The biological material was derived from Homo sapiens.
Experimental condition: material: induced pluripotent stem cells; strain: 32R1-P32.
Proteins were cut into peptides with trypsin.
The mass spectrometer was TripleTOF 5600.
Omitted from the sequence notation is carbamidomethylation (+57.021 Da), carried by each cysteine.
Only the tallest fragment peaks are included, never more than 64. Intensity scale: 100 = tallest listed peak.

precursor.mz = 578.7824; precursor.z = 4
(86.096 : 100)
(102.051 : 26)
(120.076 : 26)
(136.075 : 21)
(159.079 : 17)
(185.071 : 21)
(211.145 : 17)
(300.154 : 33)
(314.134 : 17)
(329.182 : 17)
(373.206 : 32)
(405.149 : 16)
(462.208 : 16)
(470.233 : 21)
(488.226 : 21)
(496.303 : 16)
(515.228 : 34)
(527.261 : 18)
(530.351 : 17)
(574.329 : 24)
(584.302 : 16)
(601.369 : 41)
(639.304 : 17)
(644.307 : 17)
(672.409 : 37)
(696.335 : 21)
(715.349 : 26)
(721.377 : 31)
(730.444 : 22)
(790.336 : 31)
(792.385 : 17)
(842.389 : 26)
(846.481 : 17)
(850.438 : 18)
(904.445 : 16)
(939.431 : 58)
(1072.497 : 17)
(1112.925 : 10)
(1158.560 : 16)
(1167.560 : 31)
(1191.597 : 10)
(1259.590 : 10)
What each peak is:
574.329	y5
850.438	y7 +EF
1167.560	y10 +STE
904.445	b7
639.304	y11-H2O++
696.335	y12-NH3++
644.307	b5-H2O
329.182	internal IQS
86.096	L/I immonium
136.075	Y immonium
Shortlist:
1. LQQYEEIIQSTEEFENALK 90%
Modified residues: none
Chemical formula: C102H158N24O37
Monoisotopic mass: 2311.1220 Da
Precursor mass error: -9.3 ppm
Matched intensity: 28%
Bond coverage: 4 of 18
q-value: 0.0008
Organism: Homo sapiens
Observed mass: 2311.100 Da
Order not fixed by the main ion series: L1-I7, I8-Q9, S10-E12, E13-F14, E15-K19